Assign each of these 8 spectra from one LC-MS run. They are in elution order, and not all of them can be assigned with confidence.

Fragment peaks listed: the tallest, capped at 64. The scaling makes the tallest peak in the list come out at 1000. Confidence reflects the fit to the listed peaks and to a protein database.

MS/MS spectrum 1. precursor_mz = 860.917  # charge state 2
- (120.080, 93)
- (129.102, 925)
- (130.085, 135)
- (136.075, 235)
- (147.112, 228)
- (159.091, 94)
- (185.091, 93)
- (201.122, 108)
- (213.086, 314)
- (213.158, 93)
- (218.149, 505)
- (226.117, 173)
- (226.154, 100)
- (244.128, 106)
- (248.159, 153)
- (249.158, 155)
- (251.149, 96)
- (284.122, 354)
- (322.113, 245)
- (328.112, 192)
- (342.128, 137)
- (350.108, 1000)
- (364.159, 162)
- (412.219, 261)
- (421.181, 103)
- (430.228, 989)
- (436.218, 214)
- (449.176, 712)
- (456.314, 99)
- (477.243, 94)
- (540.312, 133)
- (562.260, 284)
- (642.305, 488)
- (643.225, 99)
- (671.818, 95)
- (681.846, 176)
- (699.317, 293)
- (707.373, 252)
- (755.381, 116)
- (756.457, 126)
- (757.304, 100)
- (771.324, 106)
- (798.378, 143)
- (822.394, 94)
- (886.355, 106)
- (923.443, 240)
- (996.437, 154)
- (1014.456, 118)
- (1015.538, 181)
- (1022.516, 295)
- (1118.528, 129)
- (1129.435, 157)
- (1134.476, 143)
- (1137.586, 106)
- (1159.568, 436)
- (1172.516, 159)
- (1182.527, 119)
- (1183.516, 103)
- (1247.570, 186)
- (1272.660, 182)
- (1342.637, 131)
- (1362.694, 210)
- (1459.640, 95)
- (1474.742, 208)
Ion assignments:
350.108 → b3
129.102 → y1-H2O
449.176 → b4
1159.568 → y11
1022.516 → y10
699.317 → b6
562.260 → b5
707.373 → y7
322.113 → a3
923.443 → y9
147.112 → y1
436.218 → y4
1272.660 → y12
1172.516 → b11
996.437 → b9-H2O
248.159 → y2
798.378 → b7
130.085 → y1-NH3
1342.637 → b13
1014.456 → b9
421.181 → a4
671.818 → b13++
822.394 → y8
Peptide call: DN[Ammonia-loss]HVLHVTDTGIGMTK (favoured)

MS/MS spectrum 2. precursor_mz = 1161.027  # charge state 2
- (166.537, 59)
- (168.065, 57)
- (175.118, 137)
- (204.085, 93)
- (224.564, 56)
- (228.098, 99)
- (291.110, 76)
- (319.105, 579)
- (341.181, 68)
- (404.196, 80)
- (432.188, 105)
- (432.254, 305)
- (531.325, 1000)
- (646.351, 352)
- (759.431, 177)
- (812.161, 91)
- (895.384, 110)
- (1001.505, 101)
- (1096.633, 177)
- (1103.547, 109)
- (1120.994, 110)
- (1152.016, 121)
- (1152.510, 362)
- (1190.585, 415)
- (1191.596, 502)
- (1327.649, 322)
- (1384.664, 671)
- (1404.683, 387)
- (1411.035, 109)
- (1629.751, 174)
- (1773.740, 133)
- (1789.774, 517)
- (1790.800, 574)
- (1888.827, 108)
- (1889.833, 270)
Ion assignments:
531.325 → y5
1384.664 → y13
319.105 → b3
1789.774 → y16
1191.596 → y11 isotope
1190.585 → y11
1152.510 → precursor-NH3++ isotope
646.351 → y6
1327.649 → y12
432.254 → y4
1889.833 → b17 isotope
759.431 → y7
1629.751 → y15
175.118 → y1
1152.016 → precursor-NH3++
895.384 → b16++
1103.547 → y10
1888.827 → b17
432.188 → b4
404.196 → a4
291.110 → a3
Peptide call: TGC[Carbamidomethyl]IVC[Carbamidomethyl]NMGHSNTEIDVGSLR isolated at M+1 (secure)
Monoisotopic mass: 2319.0406 Da

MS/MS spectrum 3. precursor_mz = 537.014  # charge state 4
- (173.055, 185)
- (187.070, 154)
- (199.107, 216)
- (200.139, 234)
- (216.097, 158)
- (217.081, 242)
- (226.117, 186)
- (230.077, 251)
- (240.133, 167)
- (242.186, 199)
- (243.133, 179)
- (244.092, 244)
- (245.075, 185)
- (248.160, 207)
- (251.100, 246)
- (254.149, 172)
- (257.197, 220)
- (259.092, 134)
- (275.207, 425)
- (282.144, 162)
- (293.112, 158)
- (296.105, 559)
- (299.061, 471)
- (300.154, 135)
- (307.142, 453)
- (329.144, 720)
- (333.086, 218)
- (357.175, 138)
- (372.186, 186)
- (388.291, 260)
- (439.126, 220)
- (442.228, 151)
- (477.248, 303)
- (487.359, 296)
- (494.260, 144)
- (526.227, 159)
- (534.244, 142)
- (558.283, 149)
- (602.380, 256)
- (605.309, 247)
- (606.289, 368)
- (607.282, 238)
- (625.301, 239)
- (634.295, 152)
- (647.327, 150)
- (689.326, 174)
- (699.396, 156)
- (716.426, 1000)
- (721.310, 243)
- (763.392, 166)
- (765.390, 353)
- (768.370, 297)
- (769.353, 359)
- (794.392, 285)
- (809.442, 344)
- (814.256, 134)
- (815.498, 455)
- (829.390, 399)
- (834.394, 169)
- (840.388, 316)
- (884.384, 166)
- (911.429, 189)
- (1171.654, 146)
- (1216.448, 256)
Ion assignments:
716.426 → y6
329.144 → internal VND
815.498 → y7
275.207 → y2
487.359 → y4
388.291 → y3
1216.448 → b10
602.380 → y5
439.126 → internal DC[Carbamidomethyl]Y
257.197 → y2-H2O
333.086 → b3
372.186 → internal KEN
173.055 → b2
699.396 → y6-NH3
442.228 → internal IVND
1171.654 → y10
357.175 → internal ENI
Peptide call: GDC[Carbamidomethyl]YDYAKENIVNDVIKK isolated at M+1 (secure)
Monoisotopic mass: 2143.0256 Da

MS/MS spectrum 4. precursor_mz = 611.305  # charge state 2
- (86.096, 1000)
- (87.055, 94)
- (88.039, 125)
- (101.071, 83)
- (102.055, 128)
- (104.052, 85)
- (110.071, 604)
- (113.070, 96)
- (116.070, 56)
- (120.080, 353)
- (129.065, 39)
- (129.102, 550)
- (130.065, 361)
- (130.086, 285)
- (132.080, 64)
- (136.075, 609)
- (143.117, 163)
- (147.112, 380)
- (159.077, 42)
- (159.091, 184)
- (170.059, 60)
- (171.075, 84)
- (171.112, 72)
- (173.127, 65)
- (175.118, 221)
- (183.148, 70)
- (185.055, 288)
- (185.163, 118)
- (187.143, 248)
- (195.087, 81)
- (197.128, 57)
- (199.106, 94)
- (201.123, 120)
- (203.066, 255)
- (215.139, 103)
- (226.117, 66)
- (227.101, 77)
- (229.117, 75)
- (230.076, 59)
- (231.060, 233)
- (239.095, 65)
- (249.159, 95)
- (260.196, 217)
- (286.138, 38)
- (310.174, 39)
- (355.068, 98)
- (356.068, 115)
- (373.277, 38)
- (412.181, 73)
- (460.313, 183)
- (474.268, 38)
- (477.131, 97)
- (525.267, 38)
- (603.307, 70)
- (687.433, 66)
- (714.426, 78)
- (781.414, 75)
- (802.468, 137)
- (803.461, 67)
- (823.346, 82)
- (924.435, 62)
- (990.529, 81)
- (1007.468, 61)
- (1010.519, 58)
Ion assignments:
86.096 → L/I immonium
129.102 → y1-H2O
147.112 → y1
130.086 → y1-NH3
203.066 → a2
231.060 → b2
260.196 → y2
460.313 → y4
802.468 → y7
88.039 → a1
87.055 → N immonium
990.529 → y9
687.433 → y6
373.277 → y3
Peptide call: DDSTDNISILK isolated at M+1 (secure)
Monoisotopic mass: 1219.5932 Da

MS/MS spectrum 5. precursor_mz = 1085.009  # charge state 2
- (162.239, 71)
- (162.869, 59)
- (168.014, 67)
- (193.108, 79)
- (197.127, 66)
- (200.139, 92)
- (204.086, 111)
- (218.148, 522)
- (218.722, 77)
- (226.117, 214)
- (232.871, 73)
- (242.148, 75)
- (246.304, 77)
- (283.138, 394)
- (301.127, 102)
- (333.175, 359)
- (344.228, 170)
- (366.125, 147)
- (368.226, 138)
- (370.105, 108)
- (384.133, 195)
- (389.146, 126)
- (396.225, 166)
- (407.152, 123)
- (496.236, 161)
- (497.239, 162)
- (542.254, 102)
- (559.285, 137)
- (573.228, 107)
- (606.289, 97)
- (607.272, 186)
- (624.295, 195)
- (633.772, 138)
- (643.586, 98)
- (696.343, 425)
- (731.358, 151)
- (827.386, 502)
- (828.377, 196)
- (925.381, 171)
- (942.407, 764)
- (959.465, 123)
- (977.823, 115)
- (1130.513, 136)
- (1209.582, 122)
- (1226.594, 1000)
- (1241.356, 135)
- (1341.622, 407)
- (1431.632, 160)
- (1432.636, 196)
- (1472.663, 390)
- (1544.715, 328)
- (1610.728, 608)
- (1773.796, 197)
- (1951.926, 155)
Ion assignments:
1226.594 → y11
942.407 → b8
218.148 → y2
827.386 → b7
696.343 → b6
1341.622 → y12
283.138 → b3
1472.663 → y13
333.175 → y3
1544.715 → b14
226.117 → internal PQ
828.377 → b15-NH3++
1432.636 → b13 isotope
384.133 → internal HMD
624.295 → y5
607.272 → y5-NH3
925.381 → b8-NH3
396.225 → b4
496.236 → y4
1431.632 → b13
368.226 → a4
633.772 → b12-H2O++
559.285 → b5
407.152 → internal QYD
1209.582 → y11-NH3
542.254 → b5-NH3
301.127 → internal YH
606.289 → y5-H2O
200.139 → y2-H2O
242.148 → internal QL
Peptide call: GPQLYHMDPSGTFIQYDAK isolated at M+1 (secure)
Monoisotopic mass: 2167.0044 Da

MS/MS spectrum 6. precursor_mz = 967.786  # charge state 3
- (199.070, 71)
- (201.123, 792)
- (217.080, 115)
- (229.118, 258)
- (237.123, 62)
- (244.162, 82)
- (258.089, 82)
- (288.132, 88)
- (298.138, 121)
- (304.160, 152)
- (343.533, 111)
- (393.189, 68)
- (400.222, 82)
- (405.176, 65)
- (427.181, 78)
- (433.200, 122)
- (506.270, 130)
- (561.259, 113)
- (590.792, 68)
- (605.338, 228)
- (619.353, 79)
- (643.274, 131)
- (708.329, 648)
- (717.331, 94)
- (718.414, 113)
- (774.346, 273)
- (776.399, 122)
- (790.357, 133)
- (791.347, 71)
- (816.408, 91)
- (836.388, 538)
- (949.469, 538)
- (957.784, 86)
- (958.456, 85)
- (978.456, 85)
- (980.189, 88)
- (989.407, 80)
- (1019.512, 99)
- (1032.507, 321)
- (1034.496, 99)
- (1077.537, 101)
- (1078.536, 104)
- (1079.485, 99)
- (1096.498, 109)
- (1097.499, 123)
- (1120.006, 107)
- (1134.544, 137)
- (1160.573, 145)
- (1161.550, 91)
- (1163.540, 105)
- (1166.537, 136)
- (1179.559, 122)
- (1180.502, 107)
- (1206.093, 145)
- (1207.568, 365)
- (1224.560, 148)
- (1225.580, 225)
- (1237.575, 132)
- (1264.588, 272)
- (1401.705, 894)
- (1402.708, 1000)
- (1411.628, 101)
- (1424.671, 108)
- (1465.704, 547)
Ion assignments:
708.329 → y5
836.388 → y6
949.469 → y7
1207.568 → b12
1032.507 → y8-CH4SO
1264.588 → b13
605.338 → b6
304.160 → y2
1224.560 → y9
506.270 → internal PASHI
1097.499 → y8 isotope
433.200 → y3
561.259 → y4
718.414 → b7
1096.498 → y8
1424.671 → y11-CH4SO
1019.512 → b10
1079.485 → y8-NH3
619.353 → internal PASHII
393.189 → internal PASH
405.176 → internal FQE
Peptide call: VPASHIIGDEGMGFTYQM[Oxidation]LQFQEER isolated at M+2 (secure)
Monoisotopic mass: 2898.3317 Da

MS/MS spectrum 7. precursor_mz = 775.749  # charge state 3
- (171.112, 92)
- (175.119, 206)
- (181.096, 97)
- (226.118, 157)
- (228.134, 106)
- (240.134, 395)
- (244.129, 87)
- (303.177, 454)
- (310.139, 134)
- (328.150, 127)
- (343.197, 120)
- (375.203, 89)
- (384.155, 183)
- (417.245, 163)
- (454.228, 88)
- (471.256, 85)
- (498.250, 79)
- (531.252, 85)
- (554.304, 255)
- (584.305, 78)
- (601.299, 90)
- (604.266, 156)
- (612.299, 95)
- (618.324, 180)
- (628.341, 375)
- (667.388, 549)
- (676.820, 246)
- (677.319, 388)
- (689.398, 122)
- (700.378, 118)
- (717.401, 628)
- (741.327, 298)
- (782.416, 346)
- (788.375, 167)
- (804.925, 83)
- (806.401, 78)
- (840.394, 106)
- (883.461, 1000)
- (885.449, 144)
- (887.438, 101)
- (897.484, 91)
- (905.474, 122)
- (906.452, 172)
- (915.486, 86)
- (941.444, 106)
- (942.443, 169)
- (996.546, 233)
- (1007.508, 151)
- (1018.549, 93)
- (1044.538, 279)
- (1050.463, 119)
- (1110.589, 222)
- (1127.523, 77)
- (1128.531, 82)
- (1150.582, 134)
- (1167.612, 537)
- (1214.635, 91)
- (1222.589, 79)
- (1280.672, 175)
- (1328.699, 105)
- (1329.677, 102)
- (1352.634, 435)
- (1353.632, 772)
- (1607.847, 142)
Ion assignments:
883.461 → y7
667.388 → y5
1167.612 → y10
782.416 → y6
1044.538 → b9
554.304 → y4
996.546 → y8
1110.589 → y9
175.119 → y1
618.324 → b5
417.245 → y3
226.118 → b2-H2O
1607.847 → y14
1150.582 → y10-NH3
310.139 → internal PTE-H2O
328.150 → internal PTE
343.197 → b3
228.134 → internal VQ
612.299 → internal PTELGN
171.112 → internal LG
897.484 → b8-H2O
1214.635 → b11
601.299 → b5-NH3
375.203 → internal VQF
454.228 → b4-NH3
244.129 → b2
915.486 → b8
471.256 → b4
584.305 → y10++
Peptide call: KDVQFVPTELGNITDLHLER isolated at M+1 (secure)
Monoisotopic mass: 2323.2172 Da

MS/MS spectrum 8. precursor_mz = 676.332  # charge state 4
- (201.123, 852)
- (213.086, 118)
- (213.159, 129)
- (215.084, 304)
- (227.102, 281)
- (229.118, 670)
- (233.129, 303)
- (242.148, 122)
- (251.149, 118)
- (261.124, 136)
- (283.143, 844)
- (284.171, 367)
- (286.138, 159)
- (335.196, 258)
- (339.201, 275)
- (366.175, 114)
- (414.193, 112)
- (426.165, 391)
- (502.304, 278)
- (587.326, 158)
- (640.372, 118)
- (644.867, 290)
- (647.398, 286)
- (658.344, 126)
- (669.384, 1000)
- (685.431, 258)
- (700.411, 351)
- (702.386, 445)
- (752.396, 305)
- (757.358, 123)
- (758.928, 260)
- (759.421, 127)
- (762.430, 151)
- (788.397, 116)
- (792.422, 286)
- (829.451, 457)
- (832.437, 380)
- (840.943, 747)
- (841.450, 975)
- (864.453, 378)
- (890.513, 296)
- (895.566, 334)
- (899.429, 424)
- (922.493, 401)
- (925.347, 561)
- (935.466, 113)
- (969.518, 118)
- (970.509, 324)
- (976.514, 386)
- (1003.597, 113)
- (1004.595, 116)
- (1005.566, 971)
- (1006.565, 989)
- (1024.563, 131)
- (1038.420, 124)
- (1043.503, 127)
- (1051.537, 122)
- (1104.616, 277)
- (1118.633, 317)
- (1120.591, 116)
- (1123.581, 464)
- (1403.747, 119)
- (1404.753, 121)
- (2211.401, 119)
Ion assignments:
283.143 → a2
925.347 → b8
702.386 → y12++
426.165 → b3
832.437 → y14++
284.171 → y2
1118.633 → y9
890.513 → y7
644.867 → y11++
647.398 → y5
502.304 → y8++
758.928 → y13++
286.138 → internal IDG
762.430 → y6
1404.753 → y12 isotope
1403.747 → y12
1004.595 → y8 isotope
366.175 → internal DLH
1003.597 → y8
Peptide call: FYDPESGEIM[Oxidation]IDGIDIKDLHLHK isolated at M+1 (secure)
Monoisotopic mass: 2700.3105 Da

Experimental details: Sample source (organism): Mytilus edulis. Recorded for this sample: material: digestive gland mitochondria; extract: phosphoprotein enrichment; treatment: hypoxia-reoxygenation (10 min anoxia, 15 min reoxygenation). Proteins were subjected to digestion with trypsin. MS used: Q Exactive.